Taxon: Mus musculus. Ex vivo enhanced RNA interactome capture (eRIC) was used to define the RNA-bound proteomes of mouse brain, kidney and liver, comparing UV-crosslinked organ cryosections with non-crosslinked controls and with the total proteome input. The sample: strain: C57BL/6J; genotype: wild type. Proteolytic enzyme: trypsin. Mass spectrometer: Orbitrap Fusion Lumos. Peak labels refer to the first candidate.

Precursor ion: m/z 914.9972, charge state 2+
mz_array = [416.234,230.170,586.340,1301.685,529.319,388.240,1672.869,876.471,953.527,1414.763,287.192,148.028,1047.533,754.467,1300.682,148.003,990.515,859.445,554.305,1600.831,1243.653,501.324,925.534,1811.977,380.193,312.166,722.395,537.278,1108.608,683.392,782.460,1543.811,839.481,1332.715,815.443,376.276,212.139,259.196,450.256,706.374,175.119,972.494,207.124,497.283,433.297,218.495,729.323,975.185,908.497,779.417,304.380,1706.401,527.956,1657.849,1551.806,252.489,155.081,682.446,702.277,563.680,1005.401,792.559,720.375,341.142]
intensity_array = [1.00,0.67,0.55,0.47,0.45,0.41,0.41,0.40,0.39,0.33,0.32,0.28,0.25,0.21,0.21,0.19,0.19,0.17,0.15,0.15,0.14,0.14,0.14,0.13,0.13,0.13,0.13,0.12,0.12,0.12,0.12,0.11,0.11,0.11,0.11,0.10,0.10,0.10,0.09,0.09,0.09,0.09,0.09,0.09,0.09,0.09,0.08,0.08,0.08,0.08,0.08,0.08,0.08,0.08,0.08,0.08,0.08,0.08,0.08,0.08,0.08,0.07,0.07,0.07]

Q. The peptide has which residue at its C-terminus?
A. Arginine, R.

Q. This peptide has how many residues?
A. The peptide has 18 residues.

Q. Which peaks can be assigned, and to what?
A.
175.119: y1 +R
497.283: y5
554.305: y6 +G
722.395: y8 +PA
779.417: y9 +G
876.471: y10 +P
990.515: y11 +N
1047.533: y12 +G
1243.653: y14 +PV
1300.682: y15 +G
287.192: b1 +(tmt)-G
416.234: b2 +E
529.319: b3 +L
586.340: b4 +G
683.392: b5 +P
782.460: b6 +V
839.481: b7 +G
953.527: b8 +N
1332.715: b13
312.166: y3-NH3
537.278: y6-NH3
859.445: y10-NH3
259.196: a1
388.240: a2
501.324: a3
754.467: a6
925.534: a8
155.081: int(GP)
380.193: int(PGPAG)
230.170: cleaved tag

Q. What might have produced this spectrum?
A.
1) (tmt)-GELGPVGNPGPAGPAGPR (0.99)

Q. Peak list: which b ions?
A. b1, b2, b3, b4, b5, b6, b7, b8 and b13.

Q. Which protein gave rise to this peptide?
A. Collagen alpha-2(I) chain (Col1a2, Q01149), residues 271 to 288.

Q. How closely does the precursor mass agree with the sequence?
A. Using the theoretical m/z of 914.9970, one obtains an error of +0.2 ppm.